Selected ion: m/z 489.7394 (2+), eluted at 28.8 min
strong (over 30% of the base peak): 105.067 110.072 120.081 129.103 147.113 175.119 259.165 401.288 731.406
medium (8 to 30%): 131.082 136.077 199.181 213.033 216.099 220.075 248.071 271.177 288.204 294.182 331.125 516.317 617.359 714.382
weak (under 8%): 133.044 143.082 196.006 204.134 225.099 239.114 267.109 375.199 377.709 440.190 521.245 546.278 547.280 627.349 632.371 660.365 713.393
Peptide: SC[Carbamidomethyl]NTDILR (very high, 99%)
Modified residues: carbamidomethylation on C2
Elemental formula: C38H67N13O15S
Calculated mass: 977.4600 Da
Explained intensity: 38%
Bond coverage: 6 of 7
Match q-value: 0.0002
Observed mass: 977.464 Da
Peak identities:
731.406	y6
401.288	y3
175.119	y1
714.382	y6-NH3
617.359	y5
248.071	b2
516.317	y4
288.204	y2
220.075	a2
271.177	y2-NH3
331.125	int. NTD
133.044	Imm-C(cam)
713.393	y6-H2O

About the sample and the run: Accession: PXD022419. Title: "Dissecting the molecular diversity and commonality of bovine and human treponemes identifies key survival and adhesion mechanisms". The sample: material: cell pellet. Enzyme: trypsin. Instrument: Q Exactive.